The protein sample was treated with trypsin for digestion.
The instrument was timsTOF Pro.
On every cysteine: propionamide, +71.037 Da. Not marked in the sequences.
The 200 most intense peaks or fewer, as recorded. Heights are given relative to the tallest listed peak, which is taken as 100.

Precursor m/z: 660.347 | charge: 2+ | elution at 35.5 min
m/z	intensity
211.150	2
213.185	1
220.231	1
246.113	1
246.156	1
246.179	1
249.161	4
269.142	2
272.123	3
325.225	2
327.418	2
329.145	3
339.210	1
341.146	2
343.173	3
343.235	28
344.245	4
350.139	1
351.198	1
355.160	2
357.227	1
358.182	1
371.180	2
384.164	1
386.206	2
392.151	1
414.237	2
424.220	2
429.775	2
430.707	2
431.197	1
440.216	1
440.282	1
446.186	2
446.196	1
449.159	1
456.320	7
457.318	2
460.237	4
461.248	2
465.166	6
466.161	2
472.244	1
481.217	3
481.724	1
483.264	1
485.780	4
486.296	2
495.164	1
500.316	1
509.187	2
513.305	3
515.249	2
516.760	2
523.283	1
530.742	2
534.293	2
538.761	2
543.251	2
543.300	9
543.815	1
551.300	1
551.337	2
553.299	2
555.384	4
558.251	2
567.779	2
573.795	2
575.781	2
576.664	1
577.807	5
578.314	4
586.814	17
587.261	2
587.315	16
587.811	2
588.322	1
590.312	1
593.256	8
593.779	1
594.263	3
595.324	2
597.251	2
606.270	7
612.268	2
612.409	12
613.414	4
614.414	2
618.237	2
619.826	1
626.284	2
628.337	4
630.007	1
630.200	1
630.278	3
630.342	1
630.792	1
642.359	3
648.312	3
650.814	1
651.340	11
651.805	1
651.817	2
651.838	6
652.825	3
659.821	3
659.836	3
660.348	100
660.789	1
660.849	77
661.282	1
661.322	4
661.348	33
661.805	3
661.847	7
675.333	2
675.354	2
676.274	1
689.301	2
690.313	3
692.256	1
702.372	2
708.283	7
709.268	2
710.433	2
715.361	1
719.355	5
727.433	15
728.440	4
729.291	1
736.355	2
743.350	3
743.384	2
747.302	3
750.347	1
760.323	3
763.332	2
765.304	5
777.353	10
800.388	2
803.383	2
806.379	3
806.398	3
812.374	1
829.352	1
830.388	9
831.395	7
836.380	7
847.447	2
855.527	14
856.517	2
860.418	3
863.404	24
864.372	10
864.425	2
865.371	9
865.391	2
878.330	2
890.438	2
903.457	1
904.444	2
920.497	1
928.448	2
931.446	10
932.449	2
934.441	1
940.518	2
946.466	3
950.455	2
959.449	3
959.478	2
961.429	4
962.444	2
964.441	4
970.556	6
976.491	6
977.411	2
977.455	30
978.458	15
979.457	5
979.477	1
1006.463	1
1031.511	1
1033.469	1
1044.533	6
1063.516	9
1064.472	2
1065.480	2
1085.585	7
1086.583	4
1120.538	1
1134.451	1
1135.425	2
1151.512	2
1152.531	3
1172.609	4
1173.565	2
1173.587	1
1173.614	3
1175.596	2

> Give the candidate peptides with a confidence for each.
FSDDKDGVLPVK
Reliability: 99%

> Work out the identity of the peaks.
y2 (246.179); y3 (343.235); y4 (456.320); y5 (555.384); y6 (612.409); y7 (727.433); y8 (855.527); y9 (970.556); y9++ (485.780); y10 (1085.585); y10++ (543.300); y11 (1172.609); y11++ (586.814); b3 (350.139); b4 (465.166); b5 (593.256); b6 (708.283); b7 (765.304); b8 (864.372); b9 (977.455); b11 (1173.565); y3-H2O (325.225); y10-H2O++ (534.293); y11-H2O++ (577.807); b7-H2O (747.302); b9-H2O (959.449); a8 (836.380); prec-H2O++ (651.340); prec++ (660.348); int. DGV (272.123); int. SDDK (446.186); y11++ isotope (587.315); y11++ 2nd isotope (587.811); b5 isotope (594.263); y6 isotope (613.414); y6 2nd isotope (614.414); prec-H2O++ isotope (651.838); prec++ isotope (660.849); prec++ 2nd isotope (661.348); prec++ 3rd isotope (661.847); y7 isotope (728.440); b8 isotope (865.371); b9 isotope (978.458); b9 2nd isotope (979.457); y10 isotope (1086.583); y11 isotope (1173.614)

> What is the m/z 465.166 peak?
m/z 465.166 = b4; the first 4 residues (FSDD), charge 1+.

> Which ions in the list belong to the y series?
y2, y3, y4, y5, y6, y7, y8, y9, y10 and y11.